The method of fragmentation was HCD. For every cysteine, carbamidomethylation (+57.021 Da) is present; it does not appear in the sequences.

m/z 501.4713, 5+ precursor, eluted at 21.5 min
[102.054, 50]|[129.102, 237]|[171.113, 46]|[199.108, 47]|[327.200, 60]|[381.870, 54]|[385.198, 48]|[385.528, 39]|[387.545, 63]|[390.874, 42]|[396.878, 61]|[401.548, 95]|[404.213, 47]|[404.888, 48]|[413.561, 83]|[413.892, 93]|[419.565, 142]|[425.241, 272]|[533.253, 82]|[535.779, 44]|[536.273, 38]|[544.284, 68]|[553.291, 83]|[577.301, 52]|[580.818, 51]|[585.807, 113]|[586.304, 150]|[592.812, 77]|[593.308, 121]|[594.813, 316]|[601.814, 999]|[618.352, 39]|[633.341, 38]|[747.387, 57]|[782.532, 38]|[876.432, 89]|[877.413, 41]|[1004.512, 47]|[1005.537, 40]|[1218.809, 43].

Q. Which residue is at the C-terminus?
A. Lysine, i.e. K.

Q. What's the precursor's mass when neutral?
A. The calculation (m/z − 1.00728) × 5 returns 2502.320 Da.

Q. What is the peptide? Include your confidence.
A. KKTETQEKNTLPTKETIEQEK 0.99

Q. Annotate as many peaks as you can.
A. 601.814 (y10++), 594.813 (b10++), 129.102 (b2++), 586.304 (b10-NH3++), 593.308 (y10-NH3++), 585.807 (b10-H2O++), 401.548 (y10+++), 876.432 (y7), 553.291 (y9++), 533.253 (y4), 592.812 (y10-H2O++), 544.284 (b9++), 396.878 (b10+++), 327.200 (int. PTK), 747.387 (y6), 102.054 (imm(E)), 404.213 (y3), 1004.512 (y8), 199.108 (int. PT), 171.113 (b3-NH3++), 535.779 (b9-NH3++)

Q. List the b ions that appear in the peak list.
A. b2, b9 and b10.

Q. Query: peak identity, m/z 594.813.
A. The peak at m/z 594.813 is b10++: the first 10 residues (KKTETQEKNT), charge 2+.